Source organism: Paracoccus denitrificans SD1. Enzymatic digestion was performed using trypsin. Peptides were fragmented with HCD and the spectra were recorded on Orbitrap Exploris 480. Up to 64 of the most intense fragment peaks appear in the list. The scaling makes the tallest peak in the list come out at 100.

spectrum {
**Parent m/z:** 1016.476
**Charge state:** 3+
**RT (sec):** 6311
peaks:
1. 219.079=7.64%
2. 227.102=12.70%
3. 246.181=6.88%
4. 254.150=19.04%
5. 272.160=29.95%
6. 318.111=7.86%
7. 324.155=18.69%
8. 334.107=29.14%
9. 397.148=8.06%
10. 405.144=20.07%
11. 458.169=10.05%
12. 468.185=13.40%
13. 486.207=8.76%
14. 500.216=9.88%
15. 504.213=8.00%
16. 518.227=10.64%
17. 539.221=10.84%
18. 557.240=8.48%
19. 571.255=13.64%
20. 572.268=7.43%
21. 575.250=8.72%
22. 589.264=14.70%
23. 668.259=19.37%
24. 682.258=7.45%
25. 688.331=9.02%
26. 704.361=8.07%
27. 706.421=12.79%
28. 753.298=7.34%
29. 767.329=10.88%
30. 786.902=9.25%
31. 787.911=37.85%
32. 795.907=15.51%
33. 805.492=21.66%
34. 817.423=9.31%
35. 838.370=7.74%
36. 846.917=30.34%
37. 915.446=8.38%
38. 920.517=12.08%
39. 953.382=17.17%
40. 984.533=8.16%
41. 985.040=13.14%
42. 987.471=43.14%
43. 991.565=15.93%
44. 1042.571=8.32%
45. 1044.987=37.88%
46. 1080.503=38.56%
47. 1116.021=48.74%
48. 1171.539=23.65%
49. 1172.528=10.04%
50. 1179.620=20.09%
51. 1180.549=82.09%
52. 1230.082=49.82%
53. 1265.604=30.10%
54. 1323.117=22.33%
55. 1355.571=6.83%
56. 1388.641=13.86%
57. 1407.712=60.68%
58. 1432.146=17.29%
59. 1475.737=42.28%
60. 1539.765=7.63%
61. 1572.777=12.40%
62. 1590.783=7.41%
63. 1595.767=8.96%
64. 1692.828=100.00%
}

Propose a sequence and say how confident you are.
ALSMDAVEAAN(+0.98)SGHPGMPMGMADVATVLFR - 99%

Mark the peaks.
y16 1692.828
y23^2 1180.549
y13 1407.712
y24^2 1230.082
y22^2 1116.021
y19^2 987.471
y21^2 1080.503
y20^2 1044.987
y16^2 846.917
y25^2 1265.604
b3 272.160
int SMD 334.107
y23-H2O^2 1171.539
y26^2 1323.117
y7 805.492
y11 1179.620
int SMDA 405.144
b3-H2O 254.150
y28^2 1432.146
y9 991.565
b6 589.264
y27^2 1388.641
b6-H2O 571.255
y6 706.421
y8 920.517
b5 518.227
b5-H2O 500.216
b7 688.331
y15 1595.767
y17^2 915.446
y13^2 704.361
int N(+0.98)SGH 397.148
int MDA 318.111
int SM 219.079

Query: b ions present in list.
b3, b5, b6 and b7.